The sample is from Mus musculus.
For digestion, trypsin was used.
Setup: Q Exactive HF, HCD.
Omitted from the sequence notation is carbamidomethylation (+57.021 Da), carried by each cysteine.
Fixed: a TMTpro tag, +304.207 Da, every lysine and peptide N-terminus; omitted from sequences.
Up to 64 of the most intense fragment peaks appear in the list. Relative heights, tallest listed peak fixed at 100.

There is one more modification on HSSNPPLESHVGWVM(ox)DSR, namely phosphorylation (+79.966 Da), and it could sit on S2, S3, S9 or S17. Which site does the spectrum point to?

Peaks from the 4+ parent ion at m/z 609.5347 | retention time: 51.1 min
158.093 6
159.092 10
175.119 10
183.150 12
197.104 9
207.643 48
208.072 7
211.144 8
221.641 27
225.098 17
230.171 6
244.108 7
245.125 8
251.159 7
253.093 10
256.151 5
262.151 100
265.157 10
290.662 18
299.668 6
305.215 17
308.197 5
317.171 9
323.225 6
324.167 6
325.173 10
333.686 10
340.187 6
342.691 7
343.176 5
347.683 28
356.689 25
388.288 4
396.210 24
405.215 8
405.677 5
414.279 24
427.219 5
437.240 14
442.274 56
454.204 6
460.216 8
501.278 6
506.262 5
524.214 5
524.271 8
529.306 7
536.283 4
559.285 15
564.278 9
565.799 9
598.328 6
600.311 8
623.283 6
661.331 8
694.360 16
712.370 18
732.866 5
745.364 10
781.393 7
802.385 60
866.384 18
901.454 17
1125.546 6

Localized to S3: HSS(ph)NPPLESHVGWVM(ox)DSR. For b2(2+) at 265.157 and b2 at 529.306, S3 gives a match and placement on S2 gives none. When tested against b4(2+) at 405.677 and b5(2+) at 454.204, the placement at S3 holds and the placement at S9 does not. ion(s): y2 at 262.151, y5 at 623.283 and y7 at 866.384 | fits: S3 | does not fit: S17.

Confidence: 95%
Peak identities:
m/z 175.119: y1
m/z 262.151: y2
m/z 524.214: y4
m/z 623.283: y5
m/z 866.384: y7
m/z 442.274: b1
m/z 221.641: b1(2+)
m/z 529.306: b2
m/z 265.157: b2(2+)
m/z 405.677: b4(2+)
m/z 454.204: b5(2+)
m/z 158.093: y1-17
m/z 245.125: y2-17
m/z 460.216: y4-64
m/z 559.285: y5-64
m/z 745.364: y6-64
m/z 802.385: y7-64
m/z 901.454: y8-64
m/z 1125.546: y10-64
m/z 256.151: b2-18(2+)
m/z 598.328: b3-98
m/z 299.668: b3-98(2+)
m/z 712.370: b4-98
m/z 356.689: b4-98(2+)
m/z 405.215: b5-98(2+)
m/z 414.279: a1
m/z 183.150: PL-28 internal
m/z 197.104: SH-28 internal
m/z 211.144: PL internal
m/z 225.098: SH internal
m/z 244.108: GW internal
m/z 308.197: PPL internal
m/z 324.167: SHV internal
m/z 340.187: PLE internal
m/z 343.176: VGW internal
m/z 427.219: PLES internal
m/z 437.240: PPLE internal
m/z 524.271: PPLES internal
m/z 564.278: PLESH internal
m/z 661.331: PPLESH internal
m/z 159.092: immonium W
m/z 305.215: cleaved tag